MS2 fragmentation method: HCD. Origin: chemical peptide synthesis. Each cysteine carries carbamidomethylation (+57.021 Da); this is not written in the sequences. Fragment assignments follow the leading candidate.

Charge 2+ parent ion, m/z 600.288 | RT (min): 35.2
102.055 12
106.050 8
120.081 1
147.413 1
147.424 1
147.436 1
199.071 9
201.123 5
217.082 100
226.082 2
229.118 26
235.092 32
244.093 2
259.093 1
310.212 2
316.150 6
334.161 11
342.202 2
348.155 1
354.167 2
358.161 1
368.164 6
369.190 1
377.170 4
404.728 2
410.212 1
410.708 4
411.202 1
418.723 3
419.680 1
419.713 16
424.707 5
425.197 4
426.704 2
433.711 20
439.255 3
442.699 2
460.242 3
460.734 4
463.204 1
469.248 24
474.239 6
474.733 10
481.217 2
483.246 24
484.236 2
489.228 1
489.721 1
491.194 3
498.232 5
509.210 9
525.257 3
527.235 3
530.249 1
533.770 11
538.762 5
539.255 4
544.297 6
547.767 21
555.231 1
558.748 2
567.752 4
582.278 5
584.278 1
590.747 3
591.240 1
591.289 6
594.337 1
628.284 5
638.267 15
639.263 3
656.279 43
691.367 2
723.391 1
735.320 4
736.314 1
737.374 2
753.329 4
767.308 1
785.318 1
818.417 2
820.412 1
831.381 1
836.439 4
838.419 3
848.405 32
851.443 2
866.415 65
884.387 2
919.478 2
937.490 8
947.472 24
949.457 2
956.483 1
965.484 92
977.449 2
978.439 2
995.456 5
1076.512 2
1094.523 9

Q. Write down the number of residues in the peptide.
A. 10 residues.

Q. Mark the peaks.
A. y1 +S at 106.050 | y2 +E at 235.092 | y3 +V at 334.161 | y5 +PL at 544.297 | y6 +F at 691.367 | y8 +QH at 956.483 | b2 +EN at 244.093 | b4 +QH at 509.210 | b5 +F at 656.279 | b6 +P at 753.329 | b6++ at 377.170 | b7 +L at 866.415 | b7++ at 433.711 | b8 +V at 965.484 | b8++ at 483.246 | b9 +E at 1094.523 | b9++ at 547.767 | y2-H2O at 217.082 | y3-H2O at 316.150 | b2-H2O at 226.082 | b4-H2O at 491.194 | b5-H2O at 638.267 | b6-H2O at 735.320 | b6-H2O++ at 368.164 | b7-H2O at 848.405 | b7-H2O++ at 424.707 | b7-NH3++ at 425.197 | b8-H2O at 947.472 | b8-H2O++ at 474.239 | b8-NH3++ at 474.733 | b9-H2O at 1076.512 | b9-H2O++ at 538.762 | b9-NH3++ at 539.255 | a1 at 102.055 | a4 at 481.217 | a5 at 628.284 | a7 at 838.419 | a8 at 937.490 | internal VE-CO at 201.123 | internal VE at 229.118 | internal PLV at 310.212 | internal LVE at 342.202 | internal PLVE at 439.255 | internal NQHF at 527.235 | Imm-F at 120.081

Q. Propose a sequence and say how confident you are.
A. ENQHFPLVES
Confidence: 0.99

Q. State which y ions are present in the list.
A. y1, y2, y3, y5, y6 and y8.

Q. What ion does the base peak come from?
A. Assignment for m/z 217.082: y2-H2O, i.e. the last 2 residues (ES), charge 1+ after loss of water.

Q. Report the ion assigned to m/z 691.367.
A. The annotation at m/z 691.367 is y6, which stands for the last 6 residues (FPLVES), charge 1+.